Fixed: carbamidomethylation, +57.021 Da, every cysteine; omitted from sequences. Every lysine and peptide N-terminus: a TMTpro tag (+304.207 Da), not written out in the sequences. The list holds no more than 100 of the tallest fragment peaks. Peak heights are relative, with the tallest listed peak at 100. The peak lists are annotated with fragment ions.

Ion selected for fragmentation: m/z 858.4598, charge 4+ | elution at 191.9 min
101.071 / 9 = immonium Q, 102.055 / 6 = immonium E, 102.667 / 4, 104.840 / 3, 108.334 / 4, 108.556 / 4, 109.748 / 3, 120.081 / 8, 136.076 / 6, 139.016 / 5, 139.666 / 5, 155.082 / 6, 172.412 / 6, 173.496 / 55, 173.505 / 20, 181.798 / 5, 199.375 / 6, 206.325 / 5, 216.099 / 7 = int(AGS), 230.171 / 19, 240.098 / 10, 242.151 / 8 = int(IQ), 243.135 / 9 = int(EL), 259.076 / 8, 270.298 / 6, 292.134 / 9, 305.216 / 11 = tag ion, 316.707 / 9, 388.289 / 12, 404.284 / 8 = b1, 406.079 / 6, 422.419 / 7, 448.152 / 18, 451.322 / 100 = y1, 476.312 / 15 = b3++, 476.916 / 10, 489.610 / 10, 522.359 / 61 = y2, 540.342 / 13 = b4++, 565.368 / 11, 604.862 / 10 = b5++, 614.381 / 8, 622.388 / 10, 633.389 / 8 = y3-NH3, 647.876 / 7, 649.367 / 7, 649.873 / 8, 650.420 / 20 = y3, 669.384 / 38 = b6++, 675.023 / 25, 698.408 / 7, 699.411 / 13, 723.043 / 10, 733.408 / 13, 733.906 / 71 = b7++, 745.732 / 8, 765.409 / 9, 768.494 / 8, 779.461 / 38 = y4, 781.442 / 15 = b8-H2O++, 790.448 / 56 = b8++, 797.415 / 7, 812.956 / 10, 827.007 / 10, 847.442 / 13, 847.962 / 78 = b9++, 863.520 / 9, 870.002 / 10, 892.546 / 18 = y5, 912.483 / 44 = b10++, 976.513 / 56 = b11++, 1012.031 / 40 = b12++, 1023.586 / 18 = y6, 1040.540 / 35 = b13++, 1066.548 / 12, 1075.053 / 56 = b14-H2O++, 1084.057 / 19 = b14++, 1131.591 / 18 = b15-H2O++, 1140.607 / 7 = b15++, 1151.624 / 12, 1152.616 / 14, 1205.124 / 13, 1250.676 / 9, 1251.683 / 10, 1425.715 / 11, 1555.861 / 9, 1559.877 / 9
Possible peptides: {"VKDQEEELDEQAGSIQMLEQAK": "very high"}
Explained intensity: 61%; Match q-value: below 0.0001; From protein: Unconventional myosin-XVIIIa (Myo18a, Q9JMH9); Protein positions: 1547-1568; Taxon: Mus musculus; Neutral mass: 3429.810 Da; Order taken from the database: K2-D3

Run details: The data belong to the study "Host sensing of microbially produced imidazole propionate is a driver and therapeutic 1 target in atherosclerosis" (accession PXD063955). Origin (species): Mus musculus. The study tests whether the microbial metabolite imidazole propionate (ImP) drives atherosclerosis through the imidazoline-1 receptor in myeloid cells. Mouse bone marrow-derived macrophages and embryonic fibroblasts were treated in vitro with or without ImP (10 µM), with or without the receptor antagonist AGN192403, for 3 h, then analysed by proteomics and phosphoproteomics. Protein digestion was performed with trypsin. Acquisition: HCD on Orbitrap Fusion.